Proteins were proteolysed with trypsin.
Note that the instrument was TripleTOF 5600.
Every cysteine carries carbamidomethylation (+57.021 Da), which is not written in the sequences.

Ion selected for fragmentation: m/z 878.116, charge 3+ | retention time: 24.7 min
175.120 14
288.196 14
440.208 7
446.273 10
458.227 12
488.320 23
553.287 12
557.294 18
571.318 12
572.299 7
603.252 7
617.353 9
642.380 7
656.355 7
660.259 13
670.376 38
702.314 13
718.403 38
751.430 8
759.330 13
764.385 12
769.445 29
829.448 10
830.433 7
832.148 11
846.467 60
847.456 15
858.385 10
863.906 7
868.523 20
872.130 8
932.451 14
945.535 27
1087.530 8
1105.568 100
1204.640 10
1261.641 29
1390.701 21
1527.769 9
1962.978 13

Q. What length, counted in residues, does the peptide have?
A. It contains 24 residues.

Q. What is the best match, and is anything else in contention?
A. ITDGALVVVDCVEGVCVQTETVLR (secure)

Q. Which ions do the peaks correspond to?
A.
ion	m/z
y1+ +R	175.120
y4+ +TVL	488.320
y5+ +E	617.353
y6+ +T	718.403
y7+ +Q	846.467
y8+ +V	945.535
y9+ +C	1105.568
y9++	553.287
y10+ +V	1204.640
y11+ +G	1261.641
y12+ +E	1390.701
y16++	932.451
y17+ +V	1962.978
b5+	458.227
b6+ +L	571.318
b7+ +V	670.376
b8+ +V	769.445
b9+ +V	868.523
b15+	1527.769
y7-NH3+	829.448
b5-H2O+	440.208
b8-H2O+	751.430
a7+	642.380

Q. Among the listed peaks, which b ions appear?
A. b5, b6, b7, b8, b9 and b15.

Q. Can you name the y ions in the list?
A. y1, y4, y5, y6, y7, y8, y9, y10, y11, y12, y16 and y17.

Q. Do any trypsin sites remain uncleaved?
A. Missed cleavages: none.